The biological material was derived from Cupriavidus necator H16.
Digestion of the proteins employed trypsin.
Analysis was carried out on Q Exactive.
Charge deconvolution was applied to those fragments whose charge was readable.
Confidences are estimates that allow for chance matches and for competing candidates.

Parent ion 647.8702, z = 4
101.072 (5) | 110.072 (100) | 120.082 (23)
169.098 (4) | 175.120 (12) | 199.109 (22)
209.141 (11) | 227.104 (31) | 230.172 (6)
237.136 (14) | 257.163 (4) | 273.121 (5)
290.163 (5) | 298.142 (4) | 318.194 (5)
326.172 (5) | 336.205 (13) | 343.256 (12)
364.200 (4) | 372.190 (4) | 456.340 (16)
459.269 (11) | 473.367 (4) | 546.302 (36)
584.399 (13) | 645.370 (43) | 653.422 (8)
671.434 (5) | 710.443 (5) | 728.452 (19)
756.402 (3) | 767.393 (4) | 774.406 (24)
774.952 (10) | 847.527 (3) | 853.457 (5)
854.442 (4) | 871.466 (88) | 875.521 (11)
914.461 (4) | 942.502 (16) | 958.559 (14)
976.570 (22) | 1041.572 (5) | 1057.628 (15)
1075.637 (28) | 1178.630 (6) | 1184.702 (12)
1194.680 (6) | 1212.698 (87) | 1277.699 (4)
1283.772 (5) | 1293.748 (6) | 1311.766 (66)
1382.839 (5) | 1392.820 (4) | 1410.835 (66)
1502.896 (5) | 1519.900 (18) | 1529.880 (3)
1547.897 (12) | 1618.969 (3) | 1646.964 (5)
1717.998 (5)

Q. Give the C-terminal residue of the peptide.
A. That is arginine (R).

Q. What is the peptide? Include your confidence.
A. [+229.1629]-LLQSGFTVHVVHVAPEVSGQVR, 0.99

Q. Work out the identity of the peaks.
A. imm Q (101.072); imm H (110.072); imm F (120.082); int(AP) (169.098); y(1) (175.120); int(PE-CO) (199.109); int(VH-CO) (209.141); int(PE) (227.104); tag ion (230.172); int(VH) (237.136); y(2)-NH3 (257.163); int(QSG) (273.121); int(APE) (298.142); int(PEV) (326.172); int(VHV) (336.205); b(1) (343.256); int(VSGQ) (372.190); b(2) (456.340); y(4) (459.269); y(5) (546.302); b(3) (584.399); y(6) (645.370); b(4)-H2O (653.422); b(4) (671.434); b(5)-H2O (710.443); b(5) (728.452); y(7)-H2O (756.402); y(7) (774.406); a(6) (847.527); y(8)-H2O (853.457); y(8)-NH3 (854.442); y(8) (871.466); b(6) (875.521); y(9) (942.502); b(7)-H2O (958.559); b(7) (976.570); y(10) (1041.572); b(8)-H2O (1057.628); b(8) (1075.637); y(11) (1178.630); a(9) (1184.702); b(9)-H2O (1194.680); b(9) (1212.698); y(12) (1277.699); a(10) (1283.772); b(10)-H2O (1293.748); b(10) (1311.766); a(11) (1382.839); b(11)-H2O (1392.820); b(11) (1410.835); a(12) (1519.900); b(12)-H2O (1529.880); b(12) (1547.897); a(13) (1618.969); b(13) (1646.964); b(14) (1717.998)